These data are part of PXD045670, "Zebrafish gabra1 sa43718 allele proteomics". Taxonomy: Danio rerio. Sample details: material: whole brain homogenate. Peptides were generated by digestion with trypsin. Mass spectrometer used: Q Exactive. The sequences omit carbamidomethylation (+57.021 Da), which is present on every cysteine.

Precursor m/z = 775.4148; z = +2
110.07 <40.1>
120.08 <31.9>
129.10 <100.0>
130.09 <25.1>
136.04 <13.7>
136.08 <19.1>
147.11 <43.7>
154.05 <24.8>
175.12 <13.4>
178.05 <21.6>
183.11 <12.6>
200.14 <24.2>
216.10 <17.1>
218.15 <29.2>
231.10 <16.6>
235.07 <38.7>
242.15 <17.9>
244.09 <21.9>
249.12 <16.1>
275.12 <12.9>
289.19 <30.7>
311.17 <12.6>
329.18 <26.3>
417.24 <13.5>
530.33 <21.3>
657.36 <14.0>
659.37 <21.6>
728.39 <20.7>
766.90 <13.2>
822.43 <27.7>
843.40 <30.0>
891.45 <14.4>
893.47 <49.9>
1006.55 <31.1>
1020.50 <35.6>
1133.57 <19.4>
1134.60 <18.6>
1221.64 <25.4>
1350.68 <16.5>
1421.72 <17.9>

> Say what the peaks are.
y1-H2O at 129.10, y1-NH3 at 130.09, Imm-Y at 136.08, y1 at 147.11, b2-NH3 at 183.11, b2 at 200.14, internal SQ at 216.10, y2 at 218.15, internal QL at 242.15, y3 at 289.19, b3-H2O at 311.17, b3 at 329.18, y4 at 417.24, y5 at 530.33, b6 at 657.36, y6 at 659.37, b7 at 728.39, precursor-NH3²⁺ at 766.90, y7 at 822.43, b8 at 891.45, y8 at 893.47, y9 at 1006.55, b9 at 1020.50, b10 at 1133.57, y11 at 1221.64, y12 at 1350.68, y13 at 1421.72

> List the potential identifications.
1. KAESQLAYELQAAK (99%)

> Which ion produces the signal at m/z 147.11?
The ion observed at m/z 147.11 is y1. It represents the last residue (K), charge 1+.

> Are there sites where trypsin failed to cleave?
The chain stayed uncut after K1, which makes 1.

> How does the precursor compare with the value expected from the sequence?
The error is +0.2 ppm relative to the theoretical m/z of 775.4147.